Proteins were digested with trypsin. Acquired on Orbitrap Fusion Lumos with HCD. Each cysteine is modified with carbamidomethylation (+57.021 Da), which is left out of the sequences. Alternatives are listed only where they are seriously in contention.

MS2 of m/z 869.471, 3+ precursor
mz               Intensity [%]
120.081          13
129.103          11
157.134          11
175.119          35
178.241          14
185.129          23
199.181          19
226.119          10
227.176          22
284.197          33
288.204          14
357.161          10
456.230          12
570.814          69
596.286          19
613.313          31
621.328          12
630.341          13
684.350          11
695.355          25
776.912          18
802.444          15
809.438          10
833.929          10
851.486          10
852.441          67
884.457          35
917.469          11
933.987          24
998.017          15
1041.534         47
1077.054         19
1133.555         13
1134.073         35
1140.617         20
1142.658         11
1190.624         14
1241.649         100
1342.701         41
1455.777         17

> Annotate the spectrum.
175.119: y1
199.181: a2
227.176: b2
288.204: y2
570.814: y9++
776.912: y13++
833.929: y14++
884.457: y15++
933.987: y16++
998.017: y17++
1041.534: y18++
1077.054: y19++
1134.073: y20++
1140.617: y9
1190.624: y21++
1455.777: y12

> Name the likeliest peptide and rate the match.
  LLLNASQVTNPSIDPLREPMELR	almost certain, 99%

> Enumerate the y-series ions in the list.
y1, y2, y9, y12, y13, y14, y15, y16, y17, y18, y19, y20 and y21.